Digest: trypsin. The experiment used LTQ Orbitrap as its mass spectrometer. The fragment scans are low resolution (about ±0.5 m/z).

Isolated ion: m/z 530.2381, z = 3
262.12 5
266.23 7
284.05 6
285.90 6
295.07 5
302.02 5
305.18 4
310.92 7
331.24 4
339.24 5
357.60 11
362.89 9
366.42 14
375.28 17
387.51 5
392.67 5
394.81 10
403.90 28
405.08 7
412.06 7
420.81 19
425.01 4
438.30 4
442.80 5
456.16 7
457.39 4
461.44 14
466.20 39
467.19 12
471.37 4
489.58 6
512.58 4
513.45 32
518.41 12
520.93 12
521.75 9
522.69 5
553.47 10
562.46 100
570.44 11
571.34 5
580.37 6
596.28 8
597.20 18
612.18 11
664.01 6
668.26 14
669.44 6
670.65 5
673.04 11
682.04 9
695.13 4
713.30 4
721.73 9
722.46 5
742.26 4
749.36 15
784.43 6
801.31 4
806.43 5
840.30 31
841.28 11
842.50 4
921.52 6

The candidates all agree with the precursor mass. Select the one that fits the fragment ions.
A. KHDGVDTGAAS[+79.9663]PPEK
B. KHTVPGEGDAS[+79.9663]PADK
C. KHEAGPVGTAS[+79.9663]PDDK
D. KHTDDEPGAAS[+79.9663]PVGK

B fits best. Match counts for b and y ions: 3 for A, 20 for B, 8 for C and 6 for D.

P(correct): 99%
Interpreted peaks:
mz,ion
262.12,y2
597.20,y5
668.26,y6
840.30,y8
420.81,y8(2+)
562.46,y11(2+)
612.18,y12(2+)
266.23,b2
466.20,b4
749.36,b7
375.28,b7(2+)
806.43,b8
403.90,b8(2+)
921.52,b9
461.44,b9(2+)
742.26,y8-H3PO4
682.04,y14-H3PO4(2+)
394.81,b8-H2O(2+)
673.04,b14-H3PO4(2+)
339.24,a3
513.45,y11-H3PO4(2+) or y10(2+)
721.73,b14(2+) or y14-H2O(2+)
467.19,b4+i
669.44,y6+i
841.28,y8+i